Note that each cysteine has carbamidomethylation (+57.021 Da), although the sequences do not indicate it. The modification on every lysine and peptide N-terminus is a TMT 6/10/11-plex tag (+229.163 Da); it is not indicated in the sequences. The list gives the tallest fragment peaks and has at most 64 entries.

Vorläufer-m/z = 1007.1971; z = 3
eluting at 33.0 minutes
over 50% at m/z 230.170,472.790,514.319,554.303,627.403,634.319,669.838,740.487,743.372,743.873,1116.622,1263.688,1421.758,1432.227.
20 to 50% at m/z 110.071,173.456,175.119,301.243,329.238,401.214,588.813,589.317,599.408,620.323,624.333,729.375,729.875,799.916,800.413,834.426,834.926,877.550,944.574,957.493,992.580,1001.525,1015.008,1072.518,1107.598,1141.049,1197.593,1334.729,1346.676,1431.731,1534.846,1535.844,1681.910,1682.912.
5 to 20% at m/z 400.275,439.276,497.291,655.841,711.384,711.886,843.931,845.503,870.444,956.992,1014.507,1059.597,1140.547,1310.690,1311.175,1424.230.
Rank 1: VANILHDDCAFLSAFGDVSKPER - secure, 99%
PTMs: only the fixed ones; Elemental formula: C128[13C]8H213N33[15N]2O40S; Monoisotopic mass: 3018.5639 Da; Intensity explained: 77%; Backbone bonds with an ion: 20 of 22; Taxon: Homo sapiens
Ion assignments: 110.071 is imm. H, 175.119 is y1, 230.170 is cleaved tag, 301.243 is a1, 329.238 is b1, 400.275 is b2, 401.214 is y3, 439.276 is b6 2+, 472.790 is y6 2+, 497.291 is b3-NH3, 514.319 is b3, 554.303 is b8 2+, 599.408 is a4, 627.403 is b4, 634.319 is b9 2+, 669.838 is b10 2+, 711.384 is y11 2+, 711.886 is y11 2+ isotope, 740.487 is b5, 743.372 is b11 2+, 743.873 is b11 2+ isotope, 799.916 is b12 2+, 800.413 is b12 2+ isotope, 834.426 is b13-H2O 2+, 834.926 is b13-H2O 2+ isotope, 845.503 is y5, 877.550 is b6, 944.574 is y6, 956.992 is y15 2+, 957.493 is y15 2+ isotope, 992.580 is b7, 1001.525 is prec-NH3 3+, 1014.507 is y16 2+, 1015.008 is y16 2+ isotope, 1059.597 is y7, 1107.598 is b8, 1116.622 is y8, 1140.547 is y18 2+, 1141.049 is y18 2+ isotope, 1263.688 is y9, 1334.729 is y10, 1421.758 is y11, 1534.846 is y12, 1535.844 is y12 isotope, 1681.910 is y13, 1682.912 is y13 isotope

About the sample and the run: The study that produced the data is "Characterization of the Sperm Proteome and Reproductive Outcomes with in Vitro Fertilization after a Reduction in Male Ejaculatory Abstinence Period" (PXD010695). Sample organism: Homo sapiens. The peptides come from proteins digested with trypsin. For these measurements the instrument was Orbitrap Fusion and fragmentation was done by HCD.